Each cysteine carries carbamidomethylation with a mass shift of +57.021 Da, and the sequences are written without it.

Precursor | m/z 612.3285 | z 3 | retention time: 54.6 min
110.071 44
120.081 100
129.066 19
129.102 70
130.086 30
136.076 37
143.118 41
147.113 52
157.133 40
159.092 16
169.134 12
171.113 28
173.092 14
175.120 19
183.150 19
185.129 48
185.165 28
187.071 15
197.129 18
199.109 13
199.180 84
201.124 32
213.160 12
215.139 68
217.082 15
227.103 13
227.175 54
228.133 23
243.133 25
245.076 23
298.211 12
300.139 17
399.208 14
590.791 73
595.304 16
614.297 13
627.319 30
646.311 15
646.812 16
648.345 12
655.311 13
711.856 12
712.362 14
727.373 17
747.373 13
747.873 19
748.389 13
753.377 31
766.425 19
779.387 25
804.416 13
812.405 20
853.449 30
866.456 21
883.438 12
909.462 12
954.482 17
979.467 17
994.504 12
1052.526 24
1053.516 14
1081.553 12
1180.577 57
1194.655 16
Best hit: EIPMAVLDISSAQHPVK (0.90)
Modified residues: none
Formula: C81H135N21O25S
Calculated monoisotopic mass: 1833.9659 Da
Error: -1.2 ppm
Explained intensity: 23%
Bonds covered: 7 of 16
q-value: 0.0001
From protein: Plexin domain-containing protein 1 (Plxdc1, Q91ZV7)
Precursor neutral mass: 1833.964 Da
Stretches of unproven order: E1-I2, M4-V6, D8-I9, S11-V16
Fragment annotation:
m/z 147.113: y(1)
m/z 766.425: y(7)
m/z 853.449: y(8)
m/z 1081.553: y(10)
m/z 1194.655: y(11)
m/z 748.389: y(14) 2+
m/z 243.133: b(2)
m/z 129.102: y(1)-H2O
m/z 130.086: y(1)-NH3
m/z 215.139: a(2)
m/z 110.071: Imm-H

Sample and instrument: The study covers Homo sapiens and Mus musculus. Recorded for this sample: strain: C57BL/6; material: cerebellum; genotype: wild type; extract: whole tissue lysate (8 M urea); method: Orbitrap Exploris 480. Protein digestion was performed with trypsin. MS/MS fragmentation: HCD.